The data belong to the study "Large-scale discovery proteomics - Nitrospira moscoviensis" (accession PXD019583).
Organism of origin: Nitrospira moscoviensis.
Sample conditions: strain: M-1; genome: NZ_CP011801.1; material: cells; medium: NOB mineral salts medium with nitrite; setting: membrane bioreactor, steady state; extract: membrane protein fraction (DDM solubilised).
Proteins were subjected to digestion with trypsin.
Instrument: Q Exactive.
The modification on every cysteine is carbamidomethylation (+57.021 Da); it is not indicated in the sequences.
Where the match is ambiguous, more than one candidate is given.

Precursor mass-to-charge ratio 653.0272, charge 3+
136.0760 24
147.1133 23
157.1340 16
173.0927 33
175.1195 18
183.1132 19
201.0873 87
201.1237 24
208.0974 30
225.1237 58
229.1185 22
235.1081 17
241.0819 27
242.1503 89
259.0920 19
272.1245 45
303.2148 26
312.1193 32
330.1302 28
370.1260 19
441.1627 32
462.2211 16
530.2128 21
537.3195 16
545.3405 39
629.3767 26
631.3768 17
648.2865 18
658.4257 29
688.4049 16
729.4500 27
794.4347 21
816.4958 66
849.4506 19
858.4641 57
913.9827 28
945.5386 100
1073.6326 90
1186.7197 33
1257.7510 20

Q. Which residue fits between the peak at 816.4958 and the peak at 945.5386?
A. Gap: 129.0428 | Match: glutamate (E) | Residue mass: 129.0426

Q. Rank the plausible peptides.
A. LQEEAEAIKESALLERK [0.99]

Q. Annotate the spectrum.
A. [(945.5386, "y8"), (1073.6326, "y9"), (242.1503, "b2"), (201.0873, "int(EA)"), (816.4958, "y7"), (225.1237, "b2-NH3"), (858.4641, "y15(2+)"), (272.1245, "int(AEA)"), (545.3405, "y4"), (173.0927, "int(EA-CO)"), (1186.7197, "y10"), (312.1193, "int(EEA-H2O)"), (658.4257, "y5"), (913.9827, "y16-NH3(2+)"), (330.1302, "int(EEA)"), (241.0819, "int(EE-H2O)"), (303.2148, "y2"), (629.3767, "y11(2+)"), (147.1133, "y1"), (1257.7510, "y11"), (849.4506, "y15-H2O(2+)"), (259.0920, "int(EE)"), (537.3195, "y9(2+)")]

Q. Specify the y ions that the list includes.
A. y1, y2, y4, y5, y7, y8, y9, y10, y11 and y15.

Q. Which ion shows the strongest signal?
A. m/z 945.5386 is assigned as y8, that is, the last 8 residues (ESALLERK), charge 1+.

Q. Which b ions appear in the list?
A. b2.